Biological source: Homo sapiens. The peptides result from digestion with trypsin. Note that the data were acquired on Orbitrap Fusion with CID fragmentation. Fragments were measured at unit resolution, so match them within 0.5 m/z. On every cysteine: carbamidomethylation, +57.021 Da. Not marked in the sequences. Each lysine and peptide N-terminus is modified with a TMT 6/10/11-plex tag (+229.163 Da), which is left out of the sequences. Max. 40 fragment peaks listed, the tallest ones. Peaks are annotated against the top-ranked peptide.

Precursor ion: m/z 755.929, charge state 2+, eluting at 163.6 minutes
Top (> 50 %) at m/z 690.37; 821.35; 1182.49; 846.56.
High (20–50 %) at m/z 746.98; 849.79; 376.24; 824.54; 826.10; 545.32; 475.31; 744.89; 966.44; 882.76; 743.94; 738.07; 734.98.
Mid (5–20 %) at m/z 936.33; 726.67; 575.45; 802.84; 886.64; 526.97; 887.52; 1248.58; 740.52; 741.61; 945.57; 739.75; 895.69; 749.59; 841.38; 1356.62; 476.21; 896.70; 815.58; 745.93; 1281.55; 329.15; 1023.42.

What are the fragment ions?
329.15 -> b1; 476.21 -> b2; 545.32 -> y5; 575.45 -> b3; 690.37 -> b4; 746.98 -> parent-H2O++; 821.35 -> y7; 936.33 -> y8; 966.44 -> b6; 1023.42 -> b7; 1182.49 -> y10

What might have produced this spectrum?
* VFVDFEGISLR: 0.99